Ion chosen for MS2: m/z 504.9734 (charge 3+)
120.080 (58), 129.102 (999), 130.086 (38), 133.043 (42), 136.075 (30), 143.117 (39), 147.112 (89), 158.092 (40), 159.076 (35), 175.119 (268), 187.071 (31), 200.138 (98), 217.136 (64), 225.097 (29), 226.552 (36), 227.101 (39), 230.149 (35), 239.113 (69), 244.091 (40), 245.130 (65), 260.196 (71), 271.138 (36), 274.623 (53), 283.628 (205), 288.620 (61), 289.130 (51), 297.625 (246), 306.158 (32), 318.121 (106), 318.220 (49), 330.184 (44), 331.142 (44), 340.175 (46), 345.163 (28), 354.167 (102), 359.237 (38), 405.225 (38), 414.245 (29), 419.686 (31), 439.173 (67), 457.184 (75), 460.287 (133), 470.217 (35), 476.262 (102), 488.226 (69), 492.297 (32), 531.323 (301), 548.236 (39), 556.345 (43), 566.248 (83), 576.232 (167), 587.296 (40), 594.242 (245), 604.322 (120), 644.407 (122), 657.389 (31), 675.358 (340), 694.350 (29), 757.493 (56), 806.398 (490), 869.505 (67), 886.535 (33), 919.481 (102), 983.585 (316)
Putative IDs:
* AKTTKPELIATAIR (99%)
Mods: none
Molecular formula: C67H121N19O20
Precursor error: -3.4 ppm
Backbone bonds with an ion: 10 of 13
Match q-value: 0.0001
From protein: Amino acid/amide ABC transporter substrate-binding protein, HAAT family (Ferpe_1498, H9UDH4)
Protein positions: 313-326
Ions assigned: y1-NH3 = 158.092 | y1 = 175.119 | b2 = 200.138 | y3 = 359.237 | y4 = 460.287 | y9^2 = 492.297 | y5 = 531.323 | y10^2 = 556.345 | y6 = 644.407 | y12^2 = 657.389 | y7 = 757.493 | b8 = 869.505 | y8 = 886.535 | y9 = 983.585
Looks chimeric with: HTMSHIMAQAVMR, 3+, precursor 504.91. Ions: b2 = 239.113 | y2 = 306.158 | y3 = 405.225 | b4 = 457.184 | y4 = 476.262 | b5 = 594.242 | y5 = 604.322 | y6 = 675.358 | y7 = 806.398 | y8 = 919.481

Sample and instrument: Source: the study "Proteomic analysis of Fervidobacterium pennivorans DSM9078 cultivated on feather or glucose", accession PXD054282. Sample source (organism): Fervidobacterium pennivorans DSM 9078. Digestion protease: trypsin. The mass spectrometer was Orbitrap Exploris 480.